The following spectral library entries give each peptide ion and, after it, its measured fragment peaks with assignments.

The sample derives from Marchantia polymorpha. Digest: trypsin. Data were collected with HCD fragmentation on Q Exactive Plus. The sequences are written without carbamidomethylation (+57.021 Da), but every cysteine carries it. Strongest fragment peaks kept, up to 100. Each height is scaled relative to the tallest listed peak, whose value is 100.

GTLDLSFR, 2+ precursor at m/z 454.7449
101.071 5
102.055 5
104.053 6
110.071 11
112.087 3 immonium R-NH3
113.071 14
116.071 3
120.081 29 immonium F
129.102 18
130.065 4
130.086 7
131.081 28 a2
136.075 11
141.066 8 b2-H2O
143.118 10
147.112 11
157.108 3 y1-H2O
157.133 4
158.092 5 y1-NH3
159.076 24 b2
169.133 9
171.112 4
173.128 11 internal LS-CO
175.119 30 y1
183.113 5 internal LS-H2O
183.148 5
185.128 4
185.164 11
187.144 43 internal TL-CO
193.096 3
197.128 8 internal TL-H2O
199.180 6
201.123 13 internal LS
202.082 3
204.134 5
207.112 4
215.139 11 internal TL
217.132 3
226.154 8
227.175 3
229.117 15
230.077 5
232.139 5
243.133 3
251.102 3
254.149 20 b3-H2O
262.150 3
266.148 2
276.156 3
284.160 5
286.176 3
288.202 8
305.160 6 y2-NH3
322.187 8 y2
347.166 5
347.959 2
349.220 10
367.848 2
369.174 6 b4-H2O
381.721 10
387.189 3 b4
389.241 3
392.192 3 y3-NH3
409.219 33 y3
410.216 3
417.248 2
424.870 2
433.543 4
433.871 6
439.547 24
439.880 15
440.212 3
443.234 3
445.737 3 parent-H2O++
501.312 10
505.283 2
515.222 2
522.302 61 y4
523.235 6
552.299 5
557.762 3
579.778 3
603.361 3
617.362 5
619.321 4 y5-H2O
625.794 5
637.218 3
637.328 100 y5
637.438 3
665.382 5
681.286 4
683.794 3
693.340 9
697.436 17
707.353 3
732.406 4 y6-H2O
748.404 9
750.412 43 y6
794.389 6
885.453 3
Confidence: secure

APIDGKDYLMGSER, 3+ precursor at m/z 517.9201
101.071 5
102.055 9 immonium E
104.053 18 immonium M
110.071 6
112.087 4 immonium R-NH3
120.081 22
129.102 41
129.112 4 immonium R
130.086 8
131.081 3
136.075 27 immonium Y
141.102 43 a2
143.118 11
147.113 14
155.081 4
157.134 3
158.092 4 y1-NH3
169.083 3
169.097 33 b2
171.113 7
173.128 6
175.119 30 y1
183.112 4
183.149 38 internal PI-CO
185.128 3
186.123 12 internal GK
187.144 5
197.128 4
199.180 14
200.139 4
201.123 5 internal ID-CO
207.112 5
211.143 13 internal PI
215.139 5
227.175 6
229.118 4 internal ID
231.112 5
233.165 4
249.159 4 internal YL-CO
251.102 4 internal DY-CO
277.153 3 internal YL
279.096 3 internal DY
282.180 3 b3
283.140 7
288.204 3
290.131 6 y5++
301.150 5 internal DGK
304.161 4 y2
326.171 9 internal PID
327.717 5
381.194 9
391.192 6 y3
395.194 8
397.209 4 b4
416.178 6 internal DGKD
416.711 6
426.246 4
428.259 3
437.736 33
448.214 86 y4
451.734 3
473.255 12
474.697 3
479.255 5
489.216 7
494.241 30 y13+++
500.253 4
503.252 7
508.754 7
509.245 3
529.259 6
529.334 8
549.766 6 y9++
551.246 3
577.288 4
578.277 25 y10++
579.254 100 y5
620.776 3
626.313 3 internal PIDGKD
626.790 3 y11-H2O++
635.788 43 y11++
644.358 3
664.326 12
683.323 4 y12-H2O++
692.333 62 y6
697.345 3 b7
705.833 4
740.854 10 y13++
777.406 5
789.371 4
793.422 3
807.358 12
808.367 13
855.401 16 y7
860.405 9 b8
902.457 6
921.465 3
970.429 29 y8
973.500 5 b9
1270.551 4
Confidence: secure

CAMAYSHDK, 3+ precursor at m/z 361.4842
101.005 5
101.071 4
102.001 7
102.055 3
104.053 79 immonium M
110.071 30 immonium H
112.087 6
113.071 15
114.037 3
116.017 13
119.049 5
120.081 7
127.087 39
129.102 29 y1-H2O
130.068 11
130.086 17 y1-NH3
133.043 58 a1
136.065 3
136.075 100 immonium Y
141.066 15
141.102 4
143.117 14
144.011 9
147.112 21 y1
155.081 5
157.097 5
158.063 3
158.092 5
159.058 12
161.038 7
167.081 5
169.097 3
171.112 4
171.149 8
175.090 71 internal AM-CO
175.118 24
179.093 3
186.069 4
187.053 44
197.104 3 internal SH-CO
199.144 4
200.102 6 y3++
203.084 35 internal AM
203.102 3
204.080 67 a2
207.112 21
209.091 3
215.048 8
225.098 28 internal SH
226.118 5
232.074 34 b2
232.140 4
235.107 6 y4-NH3++
243.618 8 y4++
244.127 4 y2-H2O
253.093 24 internal HD
254.093 3
262.139 30 y2
268.460 6
271.102 7
310.143 10
313.684 4
325.149 13 y5++
339.807 5
340.124 16 internal SHD
340.801 3
343.170 3
345.105 6 b3-H2O
346.089 4
351.662 3 y6-H2O++
352.165 4
355.479 6 parent-H2O+++
358.135 3
363.114 31 b3
381.186 6 y3-H2O
388.159 5 internal YSH
390.210 3
399.198 30 y3
402.188 4
416.139 8 b4-H2O
426.188 9 y7++
431.203 5
433.183 4
434.148 10 b4
451.193 5
459.198 5 internal AYSH
468.218 5 y4-H2O
486.230 60 y4
503.186 8 internal YSHD
519.285 9
529.310 9
574.224 11
590.323 8
592.232 6
631.281 6 y5-H2O
649.294 42 y5
702.317 4 y6-H2O
720.329 63 y6
723.275 4
851.367 3 y7
Confidence: secure